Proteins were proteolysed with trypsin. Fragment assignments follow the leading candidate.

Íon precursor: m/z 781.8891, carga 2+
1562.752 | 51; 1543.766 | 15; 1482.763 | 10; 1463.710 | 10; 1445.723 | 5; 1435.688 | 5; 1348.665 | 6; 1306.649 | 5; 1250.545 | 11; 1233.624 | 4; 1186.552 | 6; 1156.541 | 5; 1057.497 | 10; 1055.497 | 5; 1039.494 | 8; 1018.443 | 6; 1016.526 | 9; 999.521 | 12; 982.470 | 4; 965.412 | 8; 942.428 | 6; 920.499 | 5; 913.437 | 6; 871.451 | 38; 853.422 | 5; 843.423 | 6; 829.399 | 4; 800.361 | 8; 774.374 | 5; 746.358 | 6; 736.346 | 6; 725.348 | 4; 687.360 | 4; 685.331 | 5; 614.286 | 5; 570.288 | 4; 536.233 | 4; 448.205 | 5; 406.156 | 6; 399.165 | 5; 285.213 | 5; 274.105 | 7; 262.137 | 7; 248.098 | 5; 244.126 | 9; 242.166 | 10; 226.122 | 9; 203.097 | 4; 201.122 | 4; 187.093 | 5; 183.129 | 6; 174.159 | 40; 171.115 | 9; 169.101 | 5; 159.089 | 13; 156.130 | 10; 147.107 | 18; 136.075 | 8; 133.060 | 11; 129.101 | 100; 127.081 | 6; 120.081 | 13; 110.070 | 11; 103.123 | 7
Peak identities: imm(F) at 120.081 | y1-H2O at 129.101 | y2-H2O at 244.126 | y2 at 262.137 | y4 at 448.205 | y8 at 871.451 | y11 at 1233.624 | y12 at 1348.665 | y13 at 1463.710
Sequences that fit: {"VDDSFKPLNVADDK": 0.90}
Modifications: none | Calculated monoisotopic mass: 1561.7624 Da | Intensity explained: 29% | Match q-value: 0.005 | Measured neutral mass: 1561.764 Da | Stretches of unproven order: S4-K6, P7-V10, A11-D12, D13-K14